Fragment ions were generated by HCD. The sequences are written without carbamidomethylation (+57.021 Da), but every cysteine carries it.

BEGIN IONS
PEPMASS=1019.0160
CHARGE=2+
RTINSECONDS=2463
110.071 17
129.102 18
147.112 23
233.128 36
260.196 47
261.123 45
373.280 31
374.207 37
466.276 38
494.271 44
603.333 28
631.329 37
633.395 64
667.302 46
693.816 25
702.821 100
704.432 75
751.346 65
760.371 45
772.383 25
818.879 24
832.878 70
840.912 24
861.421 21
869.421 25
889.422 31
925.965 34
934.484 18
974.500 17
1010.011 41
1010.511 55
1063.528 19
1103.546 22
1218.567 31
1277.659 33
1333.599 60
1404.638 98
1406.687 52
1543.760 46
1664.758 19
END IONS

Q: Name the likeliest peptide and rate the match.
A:
  SVIGHHETLEDDAPYILK [almost certain]

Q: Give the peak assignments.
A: 110.07 (imm. H), 129.10 (y1-H2O), 147.11 (y1), 233.13 (internal-PY-CO), 260.20 (y2), 261.12 (internal-PY), 373.28 (y3), 374.21 (internal-PYI), 466.28 (a5), 494.27 (b5), 603.33 (a6), 631.33 (b6), 633.40 (y5), 667.30 (b12 2+), 693.82 (b13-H2O 2+), 702.82 (b13 2+), 704.43 (y6), 751.35 (b14 2+), 760.37 (b7), 772.38 (y13 2+), 832.88 (b15 2+), 840.91 (y14 2+), 861.42 (b8), 869.42 (y15 2+), 889.42 (b16 2+), 925.97 (y16 2+), 934.48 (y8), 974.50 (b9), 1010.01 (parent-H2O 2+), 1010.51 (parent-NH3 2+), 1063.53 (y9), 1103.55 (b10), 1218.57 (b11), 1277.66 (y11), 1333.60 (b12), 1404.64 (b13), 1543.76 (y13), 1664.76 (b15)

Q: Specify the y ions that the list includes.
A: y1, y2, y3, y5, y6, y8, y9, y11, y13, y14, y15 and y16.

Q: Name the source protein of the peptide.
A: Carbohydrate sulfotransferase 10 (CHST10, O43529), residues 278 to 295.